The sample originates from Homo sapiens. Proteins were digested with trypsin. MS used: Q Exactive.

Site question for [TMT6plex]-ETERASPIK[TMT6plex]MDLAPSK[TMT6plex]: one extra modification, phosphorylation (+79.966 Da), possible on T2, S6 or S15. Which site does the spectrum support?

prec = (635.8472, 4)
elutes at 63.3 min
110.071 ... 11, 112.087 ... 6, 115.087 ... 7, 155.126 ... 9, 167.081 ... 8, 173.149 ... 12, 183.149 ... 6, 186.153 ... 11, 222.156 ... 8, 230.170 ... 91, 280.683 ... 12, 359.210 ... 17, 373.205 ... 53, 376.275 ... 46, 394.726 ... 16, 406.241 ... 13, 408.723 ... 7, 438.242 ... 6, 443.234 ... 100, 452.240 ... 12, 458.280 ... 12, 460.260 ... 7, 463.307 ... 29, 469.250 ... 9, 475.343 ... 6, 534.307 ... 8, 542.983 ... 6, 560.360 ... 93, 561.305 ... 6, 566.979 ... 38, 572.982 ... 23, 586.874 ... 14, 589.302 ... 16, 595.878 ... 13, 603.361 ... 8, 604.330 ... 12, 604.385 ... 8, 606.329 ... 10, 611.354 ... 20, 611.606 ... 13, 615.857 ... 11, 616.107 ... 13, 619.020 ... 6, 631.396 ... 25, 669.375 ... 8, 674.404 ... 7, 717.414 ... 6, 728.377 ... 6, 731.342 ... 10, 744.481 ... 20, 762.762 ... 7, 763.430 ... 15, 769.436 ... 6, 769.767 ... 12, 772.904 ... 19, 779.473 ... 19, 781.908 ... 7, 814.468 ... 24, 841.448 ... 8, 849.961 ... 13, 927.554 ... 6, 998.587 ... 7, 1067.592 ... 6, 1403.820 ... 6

The site is S6, and the peptide is written [TMT6plex]-ETERAS[Phospho]PIK[TMT6plex]MDLAPSK[TMT6plex]. A fit to b4++ at 373.205, b2 at 460.260 and b3 at 589.302 is obtained with S6 and not with T2. Agreement with y2 at 463.307, y3 at 560.360 and y4 at 631.396 is found for S6 but not for S15.

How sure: 99%
Peak identities: 112.087 is imm. R-NH3 | 230.170 is tag ion | 280.683 is y3++ | 359.210 is b1 | 373.205 is b4++ | 376.275 is y1 | 408.723 is b5++ | 443.234 is b6-H3PO4++ | 460.260 is b2 | 463.307 is y2 | 560.360 is y3 | 589.302 is b3 | 604.330 is K[TMT6plex]MD internal | 611.354 is prec-H3PO4++++ | 611.606 is prec-H3PO4++++ isotope | 631.396 is y4 | 674.404 is y8++ | 717.414 is IK[TMT6plex]MD internal | 728.377 is b4-NH3 | 744.481 is y5 | 779.473 is y10++ | 814.468 is PIK[TMT6plex]MD internal | 849.961 is b11-H3PO4++ | 927.554 is y13-H3PO4++